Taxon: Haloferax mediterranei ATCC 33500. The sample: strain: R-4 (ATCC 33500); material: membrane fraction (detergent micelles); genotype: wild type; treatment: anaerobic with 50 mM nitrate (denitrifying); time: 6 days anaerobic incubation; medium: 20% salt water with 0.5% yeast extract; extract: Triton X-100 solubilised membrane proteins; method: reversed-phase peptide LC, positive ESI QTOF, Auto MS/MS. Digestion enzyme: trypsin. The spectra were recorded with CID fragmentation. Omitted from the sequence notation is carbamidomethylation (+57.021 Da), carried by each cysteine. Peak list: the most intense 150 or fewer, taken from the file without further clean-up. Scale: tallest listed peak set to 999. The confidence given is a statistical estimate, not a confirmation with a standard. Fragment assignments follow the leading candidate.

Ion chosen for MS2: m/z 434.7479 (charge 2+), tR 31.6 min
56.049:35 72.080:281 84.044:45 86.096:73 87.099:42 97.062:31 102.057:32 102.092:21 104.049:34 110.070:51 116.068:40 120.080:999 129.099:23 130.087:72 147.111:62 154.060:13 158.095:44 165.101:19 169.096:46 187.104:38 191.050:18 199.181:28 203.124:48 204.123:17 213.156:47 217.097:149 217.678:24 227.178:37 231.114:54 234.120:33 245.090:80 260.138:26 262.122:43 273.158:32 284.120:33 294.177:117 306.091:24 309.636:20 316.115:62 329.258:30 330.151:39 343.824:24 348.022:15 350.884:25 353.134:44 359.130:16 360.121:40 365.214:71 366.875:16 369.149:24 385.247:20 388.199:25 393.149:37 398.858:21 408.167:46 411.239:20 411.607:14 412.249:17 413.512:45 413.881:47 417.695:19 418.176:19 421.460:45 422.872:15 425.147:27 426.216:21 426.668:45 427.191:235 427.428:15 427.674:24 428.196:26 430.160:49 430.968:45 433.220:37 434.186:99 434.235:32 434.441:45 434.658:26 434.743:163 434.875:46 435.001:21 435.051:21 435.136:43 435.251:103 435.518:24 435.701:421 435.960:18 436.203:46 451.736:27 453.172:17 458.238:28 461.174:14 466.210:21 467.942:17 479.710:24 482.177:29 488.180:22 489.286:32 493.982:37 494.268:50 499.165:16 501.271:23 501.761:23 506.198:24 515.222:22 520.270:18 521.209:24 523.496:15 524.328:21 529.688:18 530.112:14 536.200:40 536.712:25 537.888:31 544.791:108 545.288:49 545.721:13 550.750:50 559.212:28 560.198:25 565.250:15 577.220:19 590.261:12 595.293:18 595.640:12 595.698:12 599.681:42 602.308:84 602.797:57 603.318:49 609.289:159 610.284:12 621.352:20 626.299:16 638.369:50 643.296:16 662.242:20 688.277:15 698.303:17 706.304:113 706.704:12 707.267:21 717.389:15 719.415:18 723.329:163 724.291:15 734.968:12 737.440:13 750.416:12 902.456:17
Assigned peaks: y3 +HVR at 411.239, y4 +L at 524.328, y5 +N at 638.369, y6 +V at 737.440, b2 +MV at 231.114, b4 +NL at 458.238, b5 +H at 595.293, y1-NH3 at 158.095, y5-NH3 at 621.352, a2 at 203.124, parent++ at 434.743, immonium V at 72.080, immonium L/I at 86.096, immonium M at 104.049, immonium H at 110.070
Potential peptides:
* MVNLHVR | 90%
Mass error: +7.3 ppm; Backbone bonds with an ion: 5 of 6; Protein's organism: Haloferax mediterranei